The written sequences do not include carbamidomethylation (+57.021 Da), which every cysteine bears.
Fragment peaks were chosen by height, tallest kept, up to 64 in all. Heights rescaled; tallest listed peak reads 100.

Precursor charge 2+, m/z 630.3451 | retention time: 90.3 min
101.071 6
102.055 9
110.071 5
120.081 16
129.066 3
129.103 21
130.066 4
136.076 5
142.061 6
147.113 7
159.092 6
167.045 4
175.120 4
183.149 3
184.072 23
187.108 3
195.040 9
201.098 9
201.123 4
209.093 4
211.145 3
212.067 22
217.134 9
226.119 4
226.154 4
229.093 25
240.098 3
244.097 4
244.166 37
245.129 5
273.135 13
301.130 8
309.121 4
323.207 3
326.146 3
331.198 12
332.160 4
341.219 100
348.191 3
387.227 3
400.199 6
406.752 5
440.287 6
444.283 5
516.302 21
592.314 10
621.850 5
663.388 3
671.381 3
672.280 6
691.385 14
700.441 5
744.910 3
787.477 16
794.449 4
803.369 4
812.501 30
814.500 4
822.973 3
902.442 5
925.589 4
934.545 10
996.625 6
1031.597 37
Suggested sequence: NNPFSFLVPPK
Confidence: confident
Calculated mass: 1258.6710 Da; Mass error: +3.7 ppm; Intensity explained: 63%; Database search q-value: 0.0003; Residues the ladder does not order: F6-L7
Fragment ions:
y1 +K	147.113
y2 +P	244.166
y3 +P	341.219
y4 +V	440.287
y6 +FL	700.441
y7 +S	787.477
y8 +F	934.545
y9 +P	1031.597
y9(2+)	516.302
b2 +NN	229.093
b3 +P	326.146
y1-H2O	129.103
y2-H2O	226.154
y3-H2O	323.207
b2-NH3	212.067
b3-NH3	309.121
b7-NH3	803.369
b8-NH3	902.442
a2	201.098
int. PF-CO	217.134
int. PF	245.129
int. PFS	332.160
int. SFL	348.191
int. PFSFL	592.314
int. PFSFLV	691.385
imm(F)	120.081

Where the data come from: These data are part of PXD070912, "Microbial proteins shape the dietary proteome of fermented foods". Conditions of this sample: material: tempeh; extract: SDS lysate, S-Trap tryptic peptides. The protease here was trypsin. Run on Orbitrap Exploris 480, fragmented with HCD.